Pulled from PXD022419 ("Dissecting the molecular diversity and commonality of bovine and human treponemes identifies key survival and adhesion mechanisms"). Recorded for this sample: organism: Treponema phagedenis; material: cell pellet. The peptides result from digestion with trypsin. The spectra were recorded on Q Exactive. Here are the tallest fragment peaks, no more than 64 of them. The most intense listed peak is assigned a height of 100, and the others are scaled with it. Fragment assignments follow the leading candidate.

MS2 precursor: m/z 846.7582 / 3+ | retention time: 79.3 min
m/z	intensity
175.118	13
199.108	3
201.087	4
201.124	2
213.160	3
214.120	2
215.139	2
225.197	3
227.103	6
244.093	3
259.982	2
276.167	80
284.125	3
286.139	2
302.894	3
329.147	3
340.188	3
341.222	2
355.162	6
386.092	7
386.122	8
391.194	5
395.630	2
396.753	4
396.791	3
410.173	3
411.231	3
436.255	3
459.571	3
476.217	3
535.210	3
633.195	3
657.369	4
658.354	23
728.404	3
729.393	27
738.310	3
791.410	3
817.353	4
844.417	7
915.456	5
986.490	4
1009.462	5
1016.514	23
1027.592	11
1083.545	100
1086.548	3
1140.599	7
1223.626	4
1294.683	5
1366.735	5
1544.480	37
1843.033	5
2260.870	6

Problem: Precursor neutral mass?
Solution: (m/z − 1.00728) × 3 = 2537.253 Da.

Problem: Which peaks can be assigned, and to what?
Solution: y1 = 175.12, y2 = 276.17, y3 = 391.19, y6 = 658.35, y7 = 729.39, y8 = 844.42, y9 = 915.46, y10 = 986.49, y11 = 1083.55, y14 = 1366.74, b2 = 201.09, b3 = 329.15, b4 = 476.22, b6 = 738.31, internal DAP = 284.13, internal GIN(+0.98) = 286.14, internal PAAD = 355.16, internal FFD = 410.17

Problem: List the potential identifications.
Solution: {"AEQFFDSTFVGILPAADAPGIN(+0.98)TR": "99%"}